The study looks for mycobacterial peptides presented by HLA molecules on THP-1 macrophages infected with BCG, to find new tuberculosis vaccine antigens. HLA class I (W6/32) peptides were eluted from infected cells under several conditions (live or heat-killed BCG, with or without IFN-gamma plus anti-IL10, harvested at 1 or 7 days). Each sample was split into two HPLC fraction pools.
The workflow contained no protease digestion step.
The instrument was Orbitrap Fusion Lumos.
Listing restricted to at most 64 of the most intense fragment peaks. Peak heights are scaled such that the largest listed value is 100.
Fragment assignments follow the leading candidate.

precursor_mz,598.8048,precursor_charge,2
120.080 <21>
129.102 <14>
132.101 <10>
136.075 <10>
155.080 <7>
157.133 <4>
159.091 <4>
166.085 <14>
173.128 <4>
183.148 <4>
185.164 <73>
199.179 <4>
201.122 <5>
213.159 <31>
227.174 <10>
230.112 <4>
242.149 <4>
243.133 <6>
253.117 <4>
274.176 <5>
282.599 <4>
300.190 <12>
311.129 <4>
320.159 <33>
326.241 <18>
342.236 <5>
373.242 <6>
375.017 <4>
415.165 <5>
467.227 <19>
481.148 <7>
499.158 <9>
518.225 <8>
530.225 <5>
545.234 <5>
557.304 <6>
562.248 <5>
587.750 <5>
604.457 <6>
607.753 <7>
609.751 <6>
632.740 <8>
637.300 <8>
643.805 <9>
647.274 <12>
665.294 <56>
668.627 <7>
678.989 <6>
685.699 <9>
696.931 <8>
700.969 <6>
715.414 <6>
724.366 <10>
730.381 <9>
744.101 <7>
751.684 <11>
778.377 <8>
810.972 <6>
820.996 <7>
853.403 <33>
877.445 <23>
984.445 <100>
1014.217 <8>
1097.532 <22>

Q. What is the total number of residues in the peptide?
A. It contains 10 residues.

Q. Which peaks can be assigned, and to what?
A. 984.445: y8; 185.164: a2; 320.159: y3; 853.403: y7; 213.159: b2; 877.445: b7; 1097.532: y9; 120.080: immonium F; 467.227: y4; 166.085: y1; 724.366: y6; 730.381: b6; 518.225: int MEKE; 155.080: int PG

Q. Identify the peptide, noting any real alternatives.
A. {"VLMEKEFPGF": "near certain"}

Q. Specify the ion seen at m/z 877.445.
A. Assignment for m/z 877.445: b7, i.e. the first 7 residues (VLMEKEF), charge 1+.

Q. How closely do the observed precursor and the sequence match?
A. The theoretical m/z is 598.8046, which gives an error of +0.3 ppm.

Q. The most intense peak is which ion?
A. What appears at m/z 984.445 is y8, namely the last 8 residues (MEKEFPGF), charge 1+.